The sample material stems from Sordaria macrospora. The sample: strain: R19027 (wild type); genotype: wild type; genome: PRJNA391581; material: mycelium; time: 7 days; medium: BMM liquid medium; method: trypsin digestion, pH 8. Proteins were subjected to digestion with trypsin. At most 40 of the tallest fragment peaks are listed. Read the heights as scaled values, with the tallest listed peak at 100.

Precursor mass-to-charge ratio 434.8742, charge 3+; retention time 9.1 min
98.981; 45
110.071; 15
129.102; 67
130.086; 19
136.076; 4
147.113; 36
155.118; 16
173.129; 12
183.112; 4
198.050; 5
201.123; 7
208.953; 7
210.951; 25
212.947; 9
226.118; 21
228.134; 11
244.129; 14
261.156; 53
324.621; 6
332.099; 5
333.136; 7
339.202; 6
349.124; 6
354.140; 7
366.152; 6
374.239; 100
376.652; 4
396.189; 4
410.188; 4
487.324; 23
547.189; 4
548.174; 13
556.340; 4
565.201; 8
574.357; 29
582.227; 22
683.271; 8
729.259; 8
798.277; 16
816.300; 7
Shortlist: {"NNHTDM(ox)SILNK": "very high"}
Chemical formula: C52H87N17O20S; Theoretical neutral mass: 1301.6034 Da; Intensity explained: 71%; Backbone bonds with an ion: 7 of 10; Protein: 26S proteasome regulatory subunit RPN2 (SMACR_08623, A0A8S8ZDR2); Location: 419-429; Organism: Sordaria macrospora; Stretches of unproven order: N1-H3, T4-D5
What each peak is:
110.07 imm. H
129.10 y(1)-H2O
130.09 y(1)-NH3
147.11 y(1)
173.13 internal SI-CO
183.11 internal SI-H2O
201.12 internal SI
228.13 internal LN
244.13 y(2)-NH3
261.16 y(2)
349.12 b(3)-NH3
354.14 internal HTD
366.15 b(3)
374.24 y(3)
487.32 y(4)
556.34 y(5)-H2O
565.20 b(5)-NH3
574.36 y(5)
582.23 b(5)
729.26 b(6)
798.28 b(7)-H2O
816.30 b(7)